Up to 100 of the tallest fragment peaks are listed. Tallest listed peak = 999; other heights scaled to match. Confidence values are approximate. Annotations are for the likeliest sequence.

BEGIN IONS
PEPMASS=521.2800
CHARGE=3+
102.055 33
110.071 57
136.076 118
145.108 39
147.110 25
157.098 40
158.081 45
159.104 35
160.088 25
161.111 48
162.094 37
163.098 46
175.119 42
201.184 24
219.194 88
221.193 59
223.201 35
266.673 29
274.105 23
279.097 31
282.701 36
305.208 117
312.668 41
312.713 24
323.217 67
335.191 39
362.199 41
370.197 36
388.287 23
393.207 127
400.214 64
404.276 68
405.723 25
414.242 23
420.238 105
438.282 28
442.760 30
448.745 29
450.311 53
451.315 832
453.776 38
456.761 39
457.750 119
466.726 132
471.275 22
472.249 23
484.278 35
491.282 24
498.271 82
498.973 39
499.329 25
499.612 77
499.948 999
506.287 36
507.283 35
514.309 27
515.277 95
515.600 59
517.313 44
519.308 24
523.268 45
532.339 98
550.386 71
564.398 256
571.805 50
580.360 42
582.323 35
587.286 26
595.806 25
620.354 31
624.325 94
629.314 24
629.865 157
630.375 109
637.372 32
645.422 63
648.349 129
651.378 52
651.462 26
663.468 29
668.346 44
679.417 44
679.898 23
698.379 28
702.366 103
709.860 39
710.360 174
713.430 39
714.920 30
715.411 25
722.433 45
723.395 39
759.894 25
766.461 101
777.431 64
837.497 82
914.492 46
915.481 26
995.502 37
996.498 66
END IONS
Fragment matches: y1+ 175.119, y4+ 517.313, y6+ 777.431, y7+ 914.492, y7++ 457.750, y9++ 571.805, b1+ 420.238, b2+ 519.308, b3+ 648.349, b4++ 393.207, b5++ 466.726, b6++ 523.268, b7++ 587.286, y6-CH4SO+ 713.430, y7-H2O++ 448.745, b8-NH3++ 629.314, a3+ 620.354, parent-CH4SO+++ 499.948, parent-H2O+++ 515.277, parent-NH3+++ 515.600, immonium E 102.055, immonium H 110.071
Ranked matches: {"[+304.2054]-DVEHM[+15.9949]LQTIR": "99%"}
Modifications: an iTRAQ 8-plex tag on the N-terminus and oxidation on M5 | Elemental formula: C59[13C]7H112N19[15N]O21S | Monoisotopic mass: 1560.8237 Da | Precursor mass error: -3.5 ppm | Order taken from the database: T8-I9

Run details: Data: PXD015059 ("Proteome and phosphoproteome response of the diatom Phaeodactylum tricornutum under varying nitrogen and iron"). Taxonomy: Phaeodactylum tricornutum. The sample: material: cells. The sample was digested using trypsin. Spectra were acquired on LTQ Orbitrap Velos.